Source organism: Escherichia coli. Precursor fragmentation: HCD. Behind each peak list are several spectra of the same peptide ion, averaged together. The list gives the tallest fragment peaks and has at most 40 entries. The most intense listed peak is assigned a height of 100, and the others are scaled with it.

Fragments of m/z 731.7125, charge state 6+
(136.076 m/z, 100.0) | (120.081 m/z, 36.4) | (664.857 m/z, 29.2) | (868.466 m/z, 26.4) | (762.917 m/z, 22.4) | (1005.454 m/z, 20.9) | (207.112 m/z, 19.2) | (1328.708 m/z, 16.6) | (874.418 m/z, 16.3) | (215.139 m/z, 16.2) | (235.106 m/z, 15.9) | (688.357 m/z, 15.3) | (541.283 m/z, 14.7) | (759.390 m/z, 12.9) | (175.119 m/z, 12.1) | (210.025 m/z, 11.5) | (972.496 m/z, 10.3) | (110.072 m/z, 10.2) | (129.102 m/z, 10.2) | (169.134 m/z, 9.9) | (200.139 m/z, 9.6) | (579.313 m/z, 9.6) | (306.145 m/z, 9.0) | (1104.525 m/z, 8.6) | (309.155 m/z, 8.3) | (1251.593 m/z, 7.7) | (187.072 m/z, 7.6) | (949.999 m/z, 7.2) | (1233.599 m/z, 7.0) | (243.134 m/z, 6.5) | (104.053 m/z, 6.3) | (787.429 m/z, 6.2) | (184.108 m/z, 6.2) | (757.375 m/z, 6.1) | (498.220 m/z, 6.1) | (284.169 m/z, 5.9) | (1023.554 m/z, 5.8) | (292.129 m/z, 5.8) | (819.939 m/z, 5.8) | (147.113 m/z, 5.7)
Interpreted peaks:
immonium M: 104.053
immonium H: 110.072
immonium F: 120.081
y1-18: 129.102
immonium Y: 136.076
y1: 147.113
y3-18^2: 184.108
internal AD: 187.072
internal AY-28: 207.112
a2: 215.139
internal AY: 235.106
b2: 243.134
y2: 284.169
internal GAY: 292.129
internal PNP: 309.155
b5-18: 498.220
y16^3: 579.313
y12^2: 664.857
y6: 688.357
b8: 757.375
y14^2: 762.917
y7: 787.429
y15^2: 819.939
y16^2: 868.466
y17^2: 949.999
y9: 1023.554
y12: 1328.708
Suggested sequence: EIADSIGAYLFVDM[Oxidation]AHVAGLVAAGVYPNPVPHAHVVTTTTHK
Match probability: 0.90
Alternatives: none
Calculated mass: 4384.2314 Da; Explained intensity: 73%; Protein: Serine hydroxymethyltransferase (glyA, P0A825); Residues: 188-229; Stretches of unproven order: E1-I2, A3-A8, Y9-V25, P29-V30, P31-A33, H34-V35